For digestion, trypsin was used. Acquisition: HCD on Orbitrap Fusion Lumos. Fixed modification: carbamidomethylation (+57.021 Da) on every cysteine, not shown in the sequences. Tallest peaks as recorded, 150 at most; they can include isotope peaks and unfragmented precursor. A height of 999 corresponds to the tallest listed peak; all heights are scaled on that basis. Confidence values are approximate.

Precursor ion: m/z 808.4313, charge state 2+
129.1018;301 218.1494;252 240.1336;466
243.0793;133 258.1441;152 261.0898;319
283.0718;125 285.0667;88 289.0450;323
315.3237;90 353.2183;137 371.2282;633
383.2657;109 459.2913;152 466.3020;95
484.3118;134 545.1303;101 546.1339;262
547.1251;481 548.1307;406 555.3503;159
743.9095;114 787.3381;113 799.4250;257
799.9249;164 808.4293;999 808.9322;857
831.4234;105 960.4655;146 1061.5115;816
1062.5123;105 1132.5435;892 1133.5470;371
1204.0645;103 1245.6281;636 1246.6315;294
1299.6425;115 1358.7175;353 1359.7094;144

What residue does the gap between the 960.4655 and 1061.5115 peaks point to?
The residue matching the gap of 101.0460 is threonine (T), residue mass 101.0477.

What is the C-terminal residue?
K, that is, lysine.

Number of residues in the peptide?
15 amino acid residues.

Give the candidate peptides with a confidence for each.
EKLLATEQEDAAVAK, confident, 99%

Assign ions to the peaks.
129.1018 y1-H2O; 218.1494 y2; 240.1336 b2-H2O; 258.1441 b2; 353.2183 b3-H2O; 371.2282 b3; 459.2913 y5; 466.3020 b4-H2O; 484.3118 b4; 555.3503 b5; 743.9095 y14 2+; 799.4250 precursor-H2O 2+; 799.9249 precursor-H2O 2+ 13C; 808.4293 precursor 2+; 808.9322 precursor 2+ 13C; 831.4234 y8; 960.4655 y9; 1061.5115 y10; 1062.5123 y10 13C; 1132.5435 y11; 1133.5470 y11 13C; 1245.6281 y12; 1246.6315 y12 13C; 1299.6425 b12; 1358.7175 y13; 1359.7094 y13 13C

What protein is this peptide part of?
Ribosome-binding protein 1 (RRBP1, Q9P2E9), residues 706 to 720.

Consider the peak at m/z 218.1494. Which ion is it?
Assignment for m/z 218.1494: y2, i.e. the last 2 residues (AK), charge 1+.

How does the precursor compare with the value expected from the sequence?
The m/z should be 808.4305 in theory, so the error is +1.0 ppm.